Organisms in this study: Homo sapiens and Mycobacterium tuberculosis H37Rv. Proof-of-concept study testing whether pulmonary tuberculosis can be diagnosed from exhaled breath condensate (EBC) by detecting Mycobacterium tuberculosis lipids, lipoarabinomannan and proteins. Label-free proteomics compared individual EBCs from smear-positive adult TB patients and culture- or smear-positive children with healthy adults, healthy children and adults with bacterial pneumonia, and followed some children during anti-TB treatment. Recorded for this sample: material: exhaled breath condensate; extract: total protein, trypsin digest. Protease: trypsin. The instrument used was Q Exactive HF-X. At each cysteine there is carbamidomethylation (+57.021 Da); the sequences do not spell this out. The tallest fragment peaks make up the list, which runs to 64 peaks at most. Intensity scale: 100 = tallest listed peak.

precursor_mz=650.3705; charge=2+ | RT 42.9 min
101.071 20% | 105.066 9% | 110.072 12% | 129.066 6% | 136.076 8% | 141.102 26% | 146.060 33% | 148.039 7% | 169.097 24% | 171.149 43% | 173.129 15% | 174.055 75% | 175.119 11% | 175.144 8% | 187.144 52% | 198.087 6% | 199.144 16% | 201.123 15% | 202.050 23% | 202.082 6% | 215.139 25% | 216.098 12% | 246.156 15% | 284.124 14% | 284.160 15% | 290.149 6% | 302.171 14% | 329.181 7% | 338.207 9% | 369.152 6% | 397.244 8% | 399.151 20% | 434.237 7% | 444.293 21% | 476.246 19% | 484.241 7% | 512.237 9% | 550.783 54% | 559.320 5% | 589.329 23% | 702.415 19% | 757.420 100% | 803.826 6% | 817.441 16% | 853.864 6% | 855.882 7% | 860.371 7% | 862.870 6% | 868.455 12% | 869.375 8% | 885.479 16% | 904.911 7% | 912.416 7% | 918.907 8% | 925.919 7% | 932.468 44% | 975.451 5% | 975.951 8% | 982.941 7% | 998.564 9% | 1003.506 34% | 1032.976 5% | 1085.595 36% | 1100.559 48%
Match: TISLQPTDGLVR (99%)
PTMs: none
Chemical formula: C56H98N16O19
Theoretical neutral mass: 1298.7194 Da
Bond coverage: 7 of 11
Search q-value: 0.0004
Protein match: ATP synthase subunit beta (atpD, P9WPU5)
Measured neutral mass: 1298.726 Da
Marked peaks: 101.071 -> imm. Q | 175.119 -> y1 | 187.144 -> a2 | 215.139 -> b2 | 284.160 -> b3-H2O | 302.171 -> b3 | 329.181 -> internal SLQ | 397.244 -> b4-H2O | 434.237 -> y8-H2O^2+ | 444.293 -> y4 | 484.241 -> internal PTDGL | 559.320 -> y5 | 757.420 -> y7 | 868.455 -> y8-NH3 | 885.479 -> y8 | 998.564 -> y9 | 1085.595 -> y10
Likely also present: VVPADDLLTEAR/2 at m/z 649.85, with 199.144 -> b2 | 246.156 -> y2 | 476.246 -> y4 | 589.329 -> y5 | 702.415 -> y6 | 817.441 -> y7 | 932.468 -> y8 | 1003.506 -> y9 | 1100.559 -> y10